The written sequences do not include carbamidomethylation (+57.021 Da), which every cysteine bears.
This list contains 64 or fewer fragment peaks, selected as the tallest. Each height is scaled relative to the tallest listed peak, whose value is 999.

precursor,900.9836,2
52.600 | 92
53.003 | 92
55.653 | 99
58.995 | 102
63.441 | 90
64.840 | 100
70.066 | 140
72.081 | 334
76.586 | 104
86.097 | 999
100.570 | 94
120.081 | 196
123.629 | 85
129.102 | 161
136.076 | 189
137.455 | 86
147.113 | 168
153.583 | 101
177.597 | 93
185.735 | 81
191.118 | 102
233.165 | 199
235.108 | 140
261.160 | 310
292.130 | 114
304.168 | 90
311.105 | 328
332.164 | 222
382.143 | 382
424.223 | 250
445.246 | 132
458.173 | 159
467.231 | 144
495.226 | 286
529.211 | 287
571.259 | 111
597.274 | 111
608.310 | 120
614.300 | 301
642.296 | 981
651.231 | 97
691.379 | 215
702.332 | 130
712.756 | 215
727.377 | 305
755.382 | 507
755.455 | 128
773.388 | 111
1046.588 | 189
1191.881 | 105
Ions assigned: 147.113: y(1); 1046.588: y(10); 261.160: b(2); 424.223: b(3); 571.259: b(4); 642.296: b(5); 755.382: b(6); 129.102: y(1)-18; 691.379: b(6)-64; 233.165: a(2); 614.300: a(5); 311.105: int(YM[Oxidation]); 332.164: int(M[Oxidation]AL); 382.143: int(YM[Oxidation]A); 458.173: int(FYM[Oxidation]); 495.226: int(YM[Oxidation]AL); 529.211: int(FYM[Oxidation]A); 70.066: P immonium; 72.081: V immonium; 86.097: L/I immonium; 120.081: F immonium; 136.076: Y immonium
What it could be:
  IFYM[Oxidation]ALPPSVFTTVAK 90%
Modifications: oxidation on M4
Elemental formula: C87H133N17O22S
Calculated monoisotopic mass: 1799.9532 Da
Explained intensity: 68%
Protein's organism: Cryptococcus neoformans
Order taken from the database: I1-F2, P7-A15

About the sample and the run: Origin (species): Cryptococcus neoformans VNI. Conditions of this sample: strain: clinical isolate 2807 (VNI); material: cytoplasmic protein extract of yeast cells; medium: minimal medium. The protease here was trypsin. Mass spectrometer used: Q Exactive HF.